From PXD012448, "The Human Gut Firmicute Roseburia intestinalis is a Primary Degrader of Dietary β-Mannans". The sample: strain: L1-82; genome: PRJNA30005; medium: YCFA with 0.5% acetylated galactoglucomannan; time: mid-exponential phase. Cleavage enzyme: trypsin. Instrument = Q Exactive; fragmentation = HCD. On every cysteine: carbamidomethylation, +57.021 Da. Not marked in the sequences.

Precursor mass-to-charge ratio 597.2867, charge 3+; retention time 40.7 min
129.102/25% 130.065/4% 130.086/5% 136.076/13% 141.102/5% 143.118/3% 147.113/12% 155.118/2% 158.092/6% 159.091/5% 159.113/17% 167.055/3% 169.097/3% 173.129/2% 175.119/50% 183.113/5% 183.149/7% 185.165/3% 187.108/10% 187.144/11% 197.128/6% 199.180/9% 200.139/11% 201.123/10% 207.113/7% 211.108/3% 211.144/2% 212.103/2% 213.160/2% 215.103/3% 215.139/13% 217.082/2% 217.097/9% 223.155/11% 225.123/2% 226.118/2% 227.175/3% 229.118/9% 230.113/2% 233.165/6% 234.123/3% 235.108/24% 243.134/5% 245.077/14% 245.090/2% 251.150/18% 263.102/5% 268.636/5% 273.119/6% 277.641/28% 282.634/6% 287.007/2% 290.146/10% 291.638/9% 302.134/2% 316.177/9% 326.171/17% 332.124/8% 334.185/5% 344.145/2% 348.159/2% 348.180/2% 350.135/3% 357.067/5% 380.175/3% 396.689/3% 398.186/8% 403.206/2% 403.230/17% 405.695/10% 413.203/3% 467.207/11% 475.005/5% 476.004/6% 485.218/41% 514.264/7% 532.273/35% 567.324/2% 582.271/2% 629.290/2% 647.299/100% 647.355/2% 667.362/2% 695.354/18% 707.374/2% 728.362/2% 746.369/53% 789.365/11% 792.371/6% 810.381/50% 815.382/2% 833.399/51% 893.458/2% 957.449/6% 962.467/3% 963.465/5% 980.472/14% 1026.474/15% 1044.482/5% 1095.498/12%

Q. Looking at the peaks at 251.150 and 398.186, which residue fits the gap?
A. The distance between the peaks is 147.036, which fits the residue mass of methionine (M) with oxidation, 147.035.

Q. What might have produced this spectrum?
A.
1) HLM[+15.9949]SPLDFSVDELDR [secure]

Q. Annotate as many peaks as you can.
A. 158.092 [y1-NH3] | 159.113 [internal SV-CO] | 169.097 [internal SV-H2O] | 175.119 [y1] | 183.149 [internal PL-CO] | 187.108 [internal SV] | 201.123 [internal LD-CO] | 207.113 [internal FS-CO] | 211.144 [internal PL] | 215.103 [internal VD] | 215.139 [internal EL-CO] | 217.082 [internal DE-CO] | 217.097 [internal FS-H2O] | 223.155 [a2] | 225.123 [internal EL-H2O] | 229.118 [internal LD] | 235.108 [internal FS] | 243.134 [internal EL] | 245.077 [internal DE] | 251.150 [b2] | 263.102 [internal DF] | 273.119 [y2-NH3] | 282.634 [b5-H2O++] | 290.146 [y2] | 291.638 [b5++] | 302.134 [internal SVD] | 326.171 [internal PLD] | 332.124 [internal DFS-H2O] | 334.185 [b3-CH4SO] | 344.145 [internal VDE] | 348.159 [internal LM[+15.9949]S] | 348.180 [b6++] | 350.135 [internal DFS] | 380.175 [b3-H2O] | 396.689 [b7-H2O++] | 398.186 [b3] | 403.230 [y3] | 405.695 [b7++] | 413.203 [internal SPLD] | 467.207 [b4-H2O] | 485.218 [b4] | 514.264 [y4-H2O] | 532.273 [y4] | 582.271 [b5] | 629.290 [y5-H2O] | 647.299 [y5] | 667.362 [a6] | 695.354 [b6] | 728.362 [y6-H2O] | 746.369 [y6] | 792.371 [b7-H2O] | 810.381 [b7] | 815.382 [y7-H2O] | 833.399 [y7] | 957.449 [b8] | 980.472 [y8] | 1026.474 [b9-H2O] | 1044.482 [b9] | 1095.498 [y9]